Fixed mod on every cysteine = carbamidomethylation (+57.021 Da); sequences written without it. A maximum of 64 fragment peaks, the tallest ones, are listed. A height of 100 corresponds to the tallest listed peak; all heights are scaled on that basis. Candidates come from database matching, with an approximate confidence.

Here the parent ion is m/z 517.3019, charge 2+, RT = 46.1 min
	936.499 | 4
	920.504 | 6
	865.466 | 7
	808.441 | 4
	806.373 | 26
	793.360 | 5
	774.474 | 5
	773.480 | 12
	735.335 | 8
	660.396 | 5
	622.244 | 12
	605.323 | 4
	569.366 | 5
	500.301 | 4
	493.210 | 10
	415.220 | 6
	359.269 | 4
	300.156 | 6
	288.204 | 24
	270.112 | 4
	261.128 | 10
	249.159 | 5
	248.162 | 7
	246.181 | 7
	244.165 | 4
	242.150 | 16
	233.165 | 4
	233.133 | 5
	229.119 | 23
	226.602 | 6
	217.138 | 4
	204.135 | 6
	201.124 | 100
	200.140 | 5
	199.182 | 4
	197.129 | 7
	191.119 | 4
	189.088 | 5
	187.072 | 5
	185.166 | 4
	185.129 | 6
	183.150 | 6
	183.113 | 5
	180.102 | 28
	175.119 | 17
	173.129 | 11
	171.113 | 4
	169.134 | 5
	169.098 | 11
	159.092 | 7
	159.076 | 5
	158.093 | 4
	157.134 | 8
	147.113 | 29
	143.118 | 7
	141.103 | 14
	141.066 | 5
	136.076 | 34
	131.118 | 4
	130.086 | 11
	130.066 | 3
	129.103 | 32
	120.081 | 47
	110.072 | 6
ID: IM(+15.99)LSDVLVK
Probability: 90%
Modifications: oxidation on M2 | Formula: C46H84N10O14S | Intensity explained: 17% | Cleavages seen: 5 of 8 | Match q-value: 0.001 | Measured neutral mass: 1032.589 Da | Order taken from the database: I1-M2, S4-V6
Marked peaks: 129.103 y1-H2O; 147.113 y1; 773.480 y7; 130.086 y1-NH3; 261.128 b2; 197.129 b2-CH4SO; 246.181 y2; 233.133 a2; 660.396 y6; 359.269 y3

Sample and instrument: This one is from Arabidopsis thaliana. Experimental condition: strain: Col-0; genotype: wild type; treatment: 15N metabolic labelling. The peptides result from digestion with trypsin. The fragmentation method was HCD, and the measurements were made on Orbitrap Exploris 240.